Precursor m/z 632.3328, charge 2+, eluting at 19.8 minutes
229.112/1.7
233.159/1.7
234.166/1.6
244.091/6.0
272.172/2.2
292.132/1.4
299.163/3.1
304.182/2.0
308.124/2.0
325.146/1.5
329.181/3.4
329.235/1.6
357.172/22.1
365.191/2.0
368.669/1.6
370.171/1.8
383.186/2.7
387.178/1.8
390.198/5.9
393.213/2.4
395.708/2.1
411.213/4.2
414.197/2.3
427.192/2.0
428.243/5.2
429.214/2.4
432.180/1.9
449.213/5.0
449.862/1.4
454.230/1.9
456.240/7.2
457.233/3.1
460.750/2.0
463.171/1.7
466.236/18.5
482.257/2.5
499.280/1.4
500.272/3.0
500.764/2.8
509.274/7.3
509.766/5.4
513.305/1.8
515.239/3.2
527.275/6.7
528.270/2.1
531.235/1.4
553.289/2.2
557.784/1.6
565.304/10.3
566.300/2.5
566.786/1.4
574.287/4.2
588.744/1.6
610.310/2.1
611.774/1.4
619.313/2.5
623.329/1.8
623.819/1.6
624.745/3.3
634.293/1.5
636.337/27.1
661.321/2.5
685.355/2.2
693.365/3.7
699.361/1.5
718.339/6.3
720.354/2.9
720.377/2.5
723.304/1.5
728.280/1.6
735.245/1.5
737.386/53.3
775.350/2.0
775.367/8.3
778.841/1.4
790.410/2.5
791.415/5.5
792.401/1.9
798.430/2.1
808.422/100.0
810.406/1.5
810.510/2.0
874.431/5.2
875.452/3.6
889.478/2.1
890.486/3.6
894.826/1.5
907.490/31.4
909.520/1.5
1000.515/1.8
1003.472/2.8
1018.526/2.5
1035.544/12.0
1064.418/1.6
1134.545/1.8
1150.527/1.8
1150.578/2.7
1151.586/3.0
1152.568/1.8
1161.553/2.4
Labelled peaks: y3 466.24; y4 565.30; y5 636.34; y6 737.39; y7 808.42; y8 907.49; y9 1035.54; y10 1150.58; b3 357.17; b4 456.24; b5 527.28; b7 699.36; b8 798.43; y3-NH3 449.21; y5-NH3 619.31; y6-NH3 720.35; y7-H2O 790.41; y7-H2O 2+ 395.71; y8-H2O 889.48; y9-NH3 1018.53; y9-NH3 2+ 509.77; y10-H2O 2+ 566.79; b6-H2O 610.31; a3 329.18; a4 428.24; a5 499.28; p-H2O 2+ 623.33; p-NH3 2+ 623.82; int(DQ) 244.09; int(DQVA) 414.20; y10 isotope 1151.59
Rank 1: LDQVATAVYQR (prob. 0.99)
Chemical formula: C55H90N16O18 | Calculated monoisotopic mass: 1262.6619 Da | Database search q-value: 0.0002 | Stretches of unproven order: Y9-R11
Another precursor seems to contribute: LFEVGGSPSNTR, 2+, precursor 632.32. Ions: b3 390.20; y5 574.29; y6 661.32; y7 718.34; y9 874.43; y10 1003.47

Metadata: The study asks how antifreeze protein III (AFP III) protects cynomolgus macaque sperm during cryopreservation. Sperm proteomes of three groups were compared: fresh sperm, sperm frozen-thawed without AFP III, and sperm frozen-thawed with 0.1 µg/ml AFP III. Experimental condition: organism: Macaca fascicularis; material: sperm. Digestion protease: trypsin. Recorded on timsTOF Pro.